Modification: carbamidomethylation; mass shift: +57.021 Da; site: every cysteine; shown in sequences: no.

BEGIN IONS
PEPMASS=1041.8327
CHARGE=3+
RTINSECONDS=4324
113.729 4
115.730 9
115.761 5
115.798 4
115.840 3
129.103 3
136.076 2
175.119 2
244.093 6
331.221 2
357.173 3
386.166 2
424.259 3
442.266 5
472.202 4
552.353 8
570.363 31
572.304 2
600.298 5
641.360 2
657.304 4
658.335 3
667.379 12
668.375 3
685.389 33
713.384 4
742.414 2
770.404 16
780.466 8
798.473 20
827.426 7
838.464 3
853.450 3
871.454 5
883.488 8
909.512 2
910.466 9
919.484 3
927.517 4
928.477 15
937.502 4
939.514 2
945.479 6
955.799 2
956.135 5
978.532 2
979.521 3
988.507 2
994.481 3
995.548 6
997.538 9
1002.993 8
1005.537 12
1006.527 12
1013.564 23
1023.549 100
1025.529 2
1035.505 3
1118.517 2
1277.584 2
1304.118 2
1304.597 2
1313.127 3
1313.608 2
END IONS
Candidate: AADQIAGQTFN[Deamidated]DVGRFDEEEGVVNVERR via the M+1 peak
Estimated confidence: 0.50
Competing matches: AADQIAGQ[Deamidated]TFNDVGRFDEEEGVVNVERR via the M+1 peak [0.05]
Measured neutral mass: 3122.476 Da (M+1 peak)
Peaks accounted for (first sequence): y1 (175.119), y2 (331.221), y11 2+ (658.335), y16 2+ (945.479), y17 2+ (1002.993), y25 3+ (955.799), b4 (386.166), b11 (1118.517), y17-NH3 2+ (994.481), y23-NH3 2+ (1304.118), prec-H2O 3+ (1035.505), y25 3+ isotope (956.135)

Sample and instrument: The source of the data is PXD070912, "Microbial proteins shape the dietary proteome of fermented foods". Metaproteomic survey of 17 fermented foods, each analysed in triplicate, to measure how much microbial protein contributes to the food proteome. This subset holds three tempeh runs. Experimental condition: material: tempeh; extract: SDS lysate, S-Trap tryptic peptides. Proteolytic enzyme: trypsin. How were the spectra acquired? On Orbitrap Exploris 480, using HCD.